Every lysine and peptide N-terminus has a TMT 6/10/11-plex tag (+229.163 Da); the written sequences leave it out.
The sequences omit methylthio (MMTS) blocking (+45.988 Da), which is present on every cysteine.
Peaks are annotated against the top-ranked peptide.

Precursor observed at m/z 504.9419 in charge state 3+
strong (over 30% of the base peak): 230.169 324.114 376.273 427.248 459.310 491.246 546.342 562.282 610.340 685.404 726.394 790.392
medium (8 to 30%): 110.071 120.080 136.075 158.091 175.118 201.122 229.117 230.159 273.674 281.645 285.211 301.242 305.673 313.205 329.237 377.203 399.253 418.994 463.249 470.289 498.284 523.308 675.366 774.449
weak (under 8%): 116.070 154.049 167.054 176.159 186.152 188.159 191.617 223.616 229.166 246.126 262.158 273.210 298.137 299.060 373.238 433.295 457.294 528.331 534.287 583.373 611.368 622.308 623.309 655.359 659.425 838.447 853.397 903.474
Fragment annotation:
- y1, 376.273
- y2, 523.308
- y2++, 262.158
- y3, 610.340
- y3++, 305.673
- y5, 838.447
- b1, 377.203
- b2, 491.246
- b3, 562.282
- b4, 675.366
- b5, 790.392
- b6, 903.474
- y2-CH4SO, 459.310
- y2-CH4SO++, 230.159
- y3-CH4SO, 546.342
- y3-CH4SO++, 273.674
- y4-CH4SO, 659.425
- y5-CH4SO, 774.449
- b2-CH4SO, 427.248
- b3-CH4SO, 498.284
- b4-CH4SO, 611.368
- b5-CH4SO, 726.394
- a2, 463.249
- a3, 534.287
- tag ion, 230.169
Proposed sequence: M[+15.9949]NALDLSM[+15.9949]K (confidence 99%)
Molecular formula: C58[13C]8H115N13[15N]2O20S2 | Monoisotopic mass: 1511.8093 Da | Matched intensity: 65% | Backbone bonds with an ion: 8 of 8 | From protein: Heme oxygenase 2 (Hmox2, P23711) | Location: 205-213 | Species: Rattus norvegicus | Observed mass: 1511.804 Da

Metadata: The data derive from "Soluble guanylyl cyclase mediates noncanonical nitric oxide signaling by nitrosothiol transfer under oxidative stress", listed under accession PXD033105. Species in the dataset: Mus musculus and Rattus norvegicus. Proteins digested with trypsin, TMT 10-plex labelled, pooled, high-pH RP fractionated; biotinylated (formerly S-nitrosated) peptides enriched by avidin affinity; nano-LC C18 on Orbitrap, data-dependent CID MS/MS. Digestion enzyme: trypsin. Instrument = Q Exactive HF.